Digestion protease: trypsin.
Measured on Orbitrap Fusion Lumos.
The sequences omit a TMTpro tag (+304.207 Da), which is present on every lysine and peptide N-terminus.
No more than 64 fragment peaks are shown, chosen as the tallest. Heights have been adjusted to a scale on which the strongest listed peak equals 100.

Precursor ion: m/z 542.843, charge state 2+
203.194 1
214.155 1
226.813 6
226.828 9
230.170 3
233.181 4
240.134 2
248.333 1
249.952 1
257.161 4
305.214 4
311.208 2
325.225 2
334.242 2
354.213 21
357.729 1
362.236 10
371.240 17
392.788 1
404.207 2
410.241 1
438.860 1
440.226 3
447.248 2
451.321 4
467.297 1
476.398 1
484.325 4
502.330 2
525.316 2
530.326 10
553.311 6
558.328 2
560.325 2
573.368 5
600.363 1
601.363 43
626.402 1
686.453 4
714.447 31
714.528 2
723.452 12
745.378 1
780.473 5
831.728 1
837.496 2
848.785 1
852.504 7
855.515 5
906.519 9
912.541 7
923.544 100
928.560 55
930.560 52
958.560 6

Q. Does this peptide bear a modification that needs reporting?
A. No.

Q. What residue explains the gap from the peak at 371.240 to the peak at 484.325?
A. Between the peaks lies a gap of 113.085, matching leucine or isoleucine (L/I), for which the residue mass is 113.084.

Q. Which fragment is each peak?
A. 371.240 -> y(3)+ +PVR; 484.325 -> y(4)+ +I; 626.402 -> y(6)+ +AA; 723.452 -> y(7)+ +P; 362.236 -> b(1)+ +G; 530.326 -> b(3)+ +PA; 601.363 -> b(4)+ +A; 714.447 -> b(5)+ +I; 257.161 -> y(2)-NH3+; 354.213 -> y(3)-NH3+; 467.297 -> y(4)-NH3+; 334.242 -> a(1)+; 502.330 -> a(3)+; 573.368 -> a(4)+; 686.453 -> a(5)+; 240.134 -> int(PAA); 305.214 -> tag ion

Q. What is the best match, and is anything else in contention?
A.
1) GPAAIPVR, very strong, 99%

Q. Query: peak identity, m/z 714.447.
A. m/z 714.447: b(5)+, the first 5 residues (GPAAI), charge 1+.

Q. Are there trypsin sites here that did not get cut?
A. It has none.